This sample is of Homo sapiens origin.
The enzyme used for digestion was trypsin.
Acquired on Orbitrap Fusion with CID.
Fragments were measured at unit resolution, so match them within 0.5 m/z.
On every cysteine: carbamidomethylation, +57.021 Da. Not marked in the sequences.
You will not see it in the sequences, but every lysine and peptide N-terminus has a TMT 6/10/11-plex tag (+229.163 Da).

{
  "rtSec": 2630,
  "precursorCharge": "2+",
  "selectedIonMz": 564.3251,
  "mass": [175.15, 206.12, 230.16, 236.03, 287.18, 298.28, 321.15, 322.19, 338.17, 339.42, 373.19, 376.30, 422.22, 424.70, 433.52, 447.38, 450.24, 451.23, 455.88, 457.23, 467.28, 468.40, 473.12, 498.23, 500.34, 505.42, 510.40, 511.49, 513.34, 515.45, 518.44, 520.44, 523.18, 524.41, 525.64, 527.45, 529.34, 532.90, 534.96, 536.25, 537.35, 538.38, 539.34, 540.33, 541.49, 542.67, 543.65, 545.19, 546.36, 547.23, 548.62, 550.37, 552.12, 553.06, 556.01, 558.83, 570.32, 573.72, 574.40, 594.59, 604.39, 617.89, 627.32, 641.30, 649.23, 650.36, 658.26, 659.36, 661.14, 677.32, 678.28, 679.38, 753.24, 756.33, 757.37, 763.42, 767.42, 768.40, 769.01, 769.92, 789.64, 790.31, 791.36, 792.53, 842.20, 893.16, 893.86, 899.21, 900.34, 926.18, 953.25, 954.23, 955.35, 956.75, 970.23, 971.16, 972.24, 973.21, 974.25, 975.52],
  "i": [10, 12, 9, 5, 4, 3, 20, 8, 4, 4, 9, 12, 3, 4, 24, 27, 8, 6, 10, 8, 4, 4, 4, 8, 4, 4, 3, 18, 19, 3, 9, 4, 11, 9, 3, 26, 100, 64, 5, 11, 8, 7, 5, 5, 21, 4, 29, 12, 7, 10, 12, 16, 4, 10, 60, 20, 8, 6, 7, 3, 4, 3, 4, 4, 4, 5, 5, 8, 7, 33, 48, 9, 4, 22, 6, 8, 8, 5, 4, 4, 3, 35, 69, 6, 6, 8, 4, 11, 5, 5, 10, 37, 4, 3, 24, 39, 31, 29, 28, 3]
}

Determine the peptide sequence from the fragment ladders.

The precursor m/z of 564.3251 at charge 2+ translates to a neutral mass of 1126.636 Da.

Series: y; read from: C-terminus; start: water plus a proton (19.018):
y1 175.15: +156.13 = R
y2 338.17: +163.02 = Y
y 678.28: +340.11 = an unresolved gap
Final y -> MH+: 449.36 = a mass that would fit G + Y, after taking off the terminal +229.16

Reading from the N-terminal end, the b series starts at a proton (1.007):
b1 287.18: +286.17 = G with the terminal +229.16
b2 450.24: +163.06 = Y
b4 677.32: +227.08 = a mass that would fit A + R, or L/I + N, or Q + V
b5 790.31: +112.99 = L/I
b6 953.25: +162.94 = Y
What is left from the last b ion to MH+ less water: 156.38 = R

These singly charged ions give only part of the sequence: GY[227.08]LYR. Mass does not tell L from I, so L stands for either.

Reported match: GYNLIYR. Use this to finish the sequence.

The gap of 227.08 is NL, calculated 227.127.
Total: 1126.634 Da calculated, 1126.636 Da from the precursor.

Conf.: 0.90
Fragment ions:
| m/z | ion |
|---|---|
| 175.15 | y(1)+ |
| 287.18 | b(1)+ |
| 321.15 | y(2)-NH3+ |
| 338.17 | y(2)+ |
| 422.22 | a(2)+ |
| 450.24 | b(2)+ |
| 536.25 | a(3)+ |
| 547.23 | b(3)-NH3+ or y(4)-NH3+ |
| 659.36 | b(4)-H2O+ |
| 677.32 | b(4)+ |
| 678.28 | y(5)+ |
| 679.38 | y(5)+ isotope |
| 790.31 | b(5)+ |
| 953.25 | b(6)+ |